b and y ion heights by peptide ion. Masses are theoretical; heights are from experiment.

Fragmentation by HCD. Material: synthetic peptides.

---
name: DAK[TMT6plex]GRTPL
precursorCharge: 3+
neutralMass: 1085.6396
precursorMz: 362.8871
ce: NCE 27
mz: [187.0713,229.1547,272.6682,330.2024,379.2296,429.7534,450.7950,486.3035,543.3250,544.3292]
intensity: [17,9,1,3,8,12,100,7,47,13]
annotation: ["b2","y2","b3(2+)","y3","b5(2+)","b6(2+)","y6(2+)","y4","y5","b3"]

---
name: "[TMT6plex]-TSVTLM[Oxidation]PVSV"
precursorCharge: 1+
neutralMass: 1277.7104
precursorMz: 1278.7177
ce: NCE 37
mz: [205.1183,331.2179,401.2395,418.2499,517.3184,618.3660,731.4501,878.4855]
intensity: [5,30,11,53,49,100,57,6]
annotation: ["y2","b1","y4","b2","b3","b4","b5","b6"]

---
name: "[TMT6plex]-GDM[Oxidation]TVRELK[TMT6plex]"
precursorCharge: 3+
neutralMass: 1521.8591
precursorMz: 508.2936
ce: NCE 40
mz: [245.1835,287.1917,376.2757,387.7554,402.2186,437.2896,453.2393,487.8134,489.3598,549.2540,561.3311,574.3026,618.4024,650.3017,749.3701,774.5035]
intensity: [2,9,74,7,87,100,1,26,55,11,5,1,57,12,2,2]
annotation: ["y2(2+)","b1","y1","y4(2+)","b2","y5(2+)","b6(2+)","y6(2+)","y2","b3","y7(2+)","b8(2+)","y3","b4","b5","y4"]

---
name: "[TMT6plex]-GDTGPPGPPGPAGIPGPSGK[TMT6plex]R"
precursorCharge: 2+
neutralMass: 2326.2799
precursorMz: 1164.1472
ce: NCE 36
mz: [175.1190,287.1917,402.2186,503.2663,532.3768,560.2878,589.3983,633.3800,657.3405,661.8907,710.4171,754.3933,758.9435,773.4831,787.4542,811.4147,830.5046,835.9806,884.5070,908.4675,913.0177,927.5573,963.5416,1005.5203,1021.0551,1040.6414,1062.5417,1077.0914,1097.6628,1168.7000,1230.6316,1265.7527,1287.6531,1322.7742,1400.7372,1419.8269,1516.8798,1573.9012,1670.9540,1768.0067,1825.0282,1926.0758]
intensity: [13,4,47,20,2,48,5,1,33,2,5,5,27,8,8,51,5,11,49,10,14,100,19,3,2,6,12,5,14,3,7,14,20,11,24,21,24,10,17,6,5,5]
annotation: ["y1","b1","b2","b3","y2","b4","y3","y11(2+)","b5","y12(2+)","y13(2+)","b6","y14(2+)","y5","y15(2+)","b7","y6","y16(2+)","y17(2+)","b8","y18(2+)","y7","y19(2+)","b9","y20(2+)","y8","b10","b20(2+)","y9","y10","b12","y11","b13","y12","b14","y13","y14","y15","y16","y17","y18","y19"]

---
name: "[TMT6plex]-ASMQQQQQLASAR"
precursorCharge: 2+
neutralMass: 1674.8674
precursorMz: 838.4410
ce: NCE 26
mz: [175.1190,246.1561,301.2073,333.1881,388.2393,404.2252,517.3093,519.2798,645.3679,647.3384,775.3970,901.4850,903.4556,1029.5436,1031.5142,1157.6022,1159.5728,1272.6567,1288.6427,1343.6938,1375.6747,1430.7260,1501.7631]
intensity: [86,15,100,43,48,48,26,52,26,57,51,40,52,43,34,42,32,46,35,42,86,15,32]
annotation: ["y1","y2","b1","y3","b2","y4","y5","b3","y6","b4","b5","y8","b6","y9","b7","y10","b8","b9","y11","b10","y12","b11","b12"]